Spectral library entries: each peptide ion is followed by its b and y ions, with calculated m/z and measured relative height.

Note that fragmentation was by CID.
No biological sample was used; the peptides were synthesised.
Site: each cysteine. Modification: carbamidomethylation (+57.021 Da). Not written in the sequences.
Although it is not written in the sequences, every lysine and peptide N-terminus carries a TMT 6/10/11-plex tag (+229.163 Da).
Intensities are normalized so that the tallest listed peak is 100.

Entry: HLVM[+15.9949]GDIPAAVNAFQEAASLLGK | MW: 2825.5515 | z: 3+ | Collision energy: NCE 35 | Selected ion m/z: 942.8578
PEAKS
376.276 , 7 (y1)
433.297 , 36 (y2)
546.381 , 27 (y3)
590.323 , 1 (b9^2+)
625.842 , 3 (b10^2+)
659.465 , 10 (y4)
675.376 , 2 (b11^2+)
732.398 , 3 (b12^2+)
746.497 , 14 (y5)
767.916 , 10 (b13^2+)
817.534 , 7 (y6)
841.450 , 3 (b14^2+)
888.572 , 5 (y7)
898.465 , 3 (b6)
905.480 , 9 (b15^2+)
908.512 , 3 (y16^2+)
965.054 , 1 (y17^2+)
970.001 , 10 (b16^2+)
1005.519 , 17 (b17^2+)
1011.549 , 7 (b7)
1017.614 , 3 (y8)
1041.038 , 33 (b18^2+)
1084.554 , 17 (b19^2+)
1141.096 , 20 (b20^2+)
1145.673 , 3 (y9)
1197.638 , 100 (b21^2+)
1226.149 , 27 (b22^2+)
1292.741 , 2 (y10)
1349.745 , 2 (b11)
1477.821 , 1 (y12)

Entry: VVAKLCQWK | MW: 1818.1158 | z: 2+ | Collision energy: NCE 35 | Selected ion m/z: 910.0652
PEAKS
329.239 , 38 (b1)
376.276 , 69 (y1)
428.307 , 43 (b2)
428.805 , 6 (b4^2+)
485.347 , 4 (b5^2+)
499.344 , 23 (b3)
562.355 , 58 (y2)
565.362 , 6 (b6^2+)
629.391 , 20 (b7^2+)
660.897 , 22 (y6^2+)
690.414 , 30 (y3)
696.415 , 48 (y7^2+)
722.431 , 32 (b8^2+)
745.950 , 96 (y8^2+)
850.444 , 90 (y4)
856.602 , 97 (b4)
963.528 , 75 (y5)
969.686 , 57 (b5)
1129.717 , 24 (b6)
1257.775 , 72 (b7)
1320.786 , 65 (y6)
1391.823 , 83 (y7)
1443.855 , 68 (b8)
1490.892 , 100 (y8)

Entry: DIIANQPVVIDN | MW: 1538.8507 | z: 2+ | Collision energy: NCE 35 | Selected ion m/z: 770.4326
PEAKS
248.088 , 5 (y2)
345.197 , 3 (b1)
361.172 , 21 (y3)
458.281 , 6 (b2)
460.240 , 13 (y4)
571.365 , 24 (b3)
642.402 , 14 (b4)
656.361 , 65 (y6)
784.420 , 7 (y7)
884.504 , 100 (b6)
898.463 , 11 (y8)
969.500 , 16 (y9)
1080.625 , 30 (b8)
1082.584 , 10 (y10)
1179.693 , 54 (b9)
1292.778 , 11 (b10)

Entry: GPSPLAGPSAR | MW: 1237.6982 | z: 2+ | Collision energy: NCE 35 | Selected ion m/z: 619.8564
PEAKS
175.119 , 3 (y1)
246.156 , 3 (y2)
287.192 , 36 (b1)
384.244 , 10 (b2)
384.722 , 2 (y8^2+)
428.238 , 2 (y9^2+)
430.241 , 10 (y4)
471.276 , 48 (b3)
476.764 , 2 (y10^2+)
487.262 , 28 (y5)
558.299 , 22 (y6)
568.329 , 2 (b4)
671.383 , 6 (y7)
681.413 , 72 (b5)
752.450 , 100 (b6)
768.436 , 52 (y8)
809.472 , 86 (b7)
855.468 , 11 (y9)
906.525 , 1 (b8)
952.521 , 84 (y10)
993.557 , 16 (b9)
1064.594 , 35 (b10)

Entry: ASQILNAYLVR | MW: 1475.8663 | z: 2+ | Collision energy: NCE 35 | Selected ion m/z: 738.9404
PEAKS
274.187 , 6 (y2)
301.207 , 32 (b1)
387.271 , 10 (y3)
388.239 , 24 (b2)
516.298 , 79 (b3)
550.335 , 17 (y4)
621.372 , 20 (y5)
629.382 , 100 (b4)
735.415 , 1 (y6)
742.466 , 24 (b5)
848.499 , 74 (y7)
856.509 , 39 (b6)
927.546 , 83 (b7)
961.583 , 47 (y8)
1089.641 , 37 (y9)
1090.609 , 70 (b8)
1176.674 , 91 (y10)
1203.693 , 46 (b9)
1302.762 , 44 (b10)

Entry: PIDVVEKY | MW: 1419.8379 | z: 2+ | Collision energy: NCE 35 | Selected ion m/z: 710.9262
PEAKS
327.223 , 1 (b1)
440.307 , 12 (b2)
539.339 , 29 (y2)
547.818 , 1 (y7^2+)
555.334 , 100 (b3)
654.402 , 13 (b4)
668.382 , 13 (y3)
753.471 , 8 (b5)
767.450 , 15 (y4)
866.518 , 55 (y5)
882.513 , 13 (b6)
981.545 , 10 (y6)
1094.630 , 3 (y7)

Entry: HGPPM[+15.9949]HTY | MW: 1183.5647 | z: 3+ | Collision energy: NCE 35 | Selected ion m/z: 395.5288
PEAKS
182.081 , 36 (y1)
184.118 , 10 (b1^2+)
210.598 , 3 (y3^2+)
212.629 , 19 (b2^2+)
261.155 , 21 (b3^2+)
283.129 , 39 (y2)
284.115 , 9 (y4^2+)
309.682 , 7 (b4^2+)
332.642 , 9 (y5^2+)
367.229 , 100 (b1)
381.168 , 67 (y6^2+)
383.199 , 37 (b5^2+)
409.679 , 28 (y7^2+)
420.188 , 13 (y3)
424.251 , 81 (b2)
451.729 , 82 (b6^2+)
502.253 , 57 (b7^2+)
521.303 , 3 (b3)
567.223 , 6 (y4)
618.356 , 1 (b4)
664.276 , 51 (y5)
761.329 , 3 (y6)
765.392 , 7 (b5)